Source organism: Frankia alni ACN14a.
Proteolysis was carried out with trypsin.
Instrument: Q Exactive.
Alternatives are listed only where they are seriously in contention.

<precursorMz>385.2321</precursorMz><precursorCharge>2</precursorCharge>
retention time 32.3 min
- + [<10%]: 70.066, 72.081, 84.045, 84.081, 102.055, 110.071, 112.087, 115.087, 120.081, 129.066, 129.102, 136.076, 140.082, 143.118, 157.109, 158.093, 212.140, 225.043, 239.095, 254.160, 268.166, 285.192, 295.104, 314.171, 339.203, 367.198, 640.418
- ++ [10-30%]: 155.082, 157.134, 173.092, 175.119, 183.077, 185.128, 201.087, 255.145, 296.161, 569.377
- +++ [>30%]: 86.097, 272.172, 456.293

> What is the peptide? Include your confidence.
EALAIPR
Estimated probability: 99%

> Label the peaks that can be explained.
175.119 is y1, 272.172 is y2, 456.293 is y4, 569.377 is y5, 285.192 is y5^2, 640.418 is y6, 201.087 is b2, 314.171 is b3, 157.109 is y1-18, 158.093 is y1-17, 254.160 is y2-18, 255.145 is y2-17, 183.077 is b2-18, 296.161 is b3-18, 367.198 is b4-18, 102.055 is a1, 173.092 is a2, 157.134 is AL-28 internal, 185.128 is AL internal, 70.066 is imm. P, 84.045 is imm. E-18, 86.097 is imm. L/I, 112.087 is imm. R-17

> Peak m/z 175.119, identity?
Ion y1 is the peak at m/z 175.119: the last residue (R), charge 1+.

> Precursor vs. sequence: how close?
The theoretical value, m/z 385.2320, yields a relative error of +0.3 ppm.

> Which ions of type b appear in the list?
b2 and b3.